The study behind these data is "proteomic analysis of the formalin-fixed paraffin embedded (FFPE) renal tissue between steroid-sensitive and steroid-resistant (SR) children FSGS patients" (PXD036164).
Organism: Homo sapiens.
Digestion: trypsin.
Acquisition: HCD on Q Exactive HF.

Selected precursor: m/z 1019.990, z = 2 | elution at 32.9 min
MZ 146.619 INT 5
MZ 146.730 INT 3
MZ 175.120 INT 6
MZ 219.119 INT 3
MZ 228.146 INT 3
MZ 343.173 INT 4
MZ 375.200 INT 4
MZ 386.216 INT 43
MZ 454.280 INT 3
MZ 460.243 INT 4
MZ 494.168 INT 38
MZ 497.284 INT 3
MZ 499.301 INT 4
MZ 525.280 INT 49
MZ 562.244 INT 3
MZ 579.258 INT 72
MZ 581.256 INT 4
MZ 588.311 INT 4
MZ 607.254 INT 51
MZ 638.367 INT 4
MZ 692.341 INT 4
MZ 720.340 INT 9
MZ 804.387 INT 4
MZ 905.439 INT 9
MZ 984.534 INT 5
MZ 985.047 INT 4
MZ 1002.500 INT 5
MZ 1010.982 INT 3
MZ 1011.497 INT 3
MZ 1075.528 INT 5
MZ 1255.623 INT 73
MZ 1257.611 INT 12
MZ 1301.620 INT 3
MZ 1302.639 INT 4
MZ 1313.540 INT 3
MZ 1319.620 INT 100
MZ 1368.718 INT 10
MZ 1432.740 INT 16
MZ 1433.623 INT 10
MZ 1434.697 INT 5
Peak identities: 175.120: y1, 228.146: b2, 343.173: b3, 375.200: y3, 494.168: b4, 579.258: a5, 588.311: y5, 607.254: b5, 692.341: a6, 720.340: b6, 804.387: y7, 905.439: y8, 1010.982: precursor-H2O^2, 1075.528: y10, 1301.620: y12-H2O, 1319.620: y12, 1368.718: y13-CH4SO
Best match: ARDC[+47.9847]LIPM[+15.9949]GITSENVAER (70%); else ARDC[+47.9847]LIP[+15.9949]MGITSENVAER (20%)
Positional isomers that this scan does not fully resolve.
Neutral mass: 2037.965 Da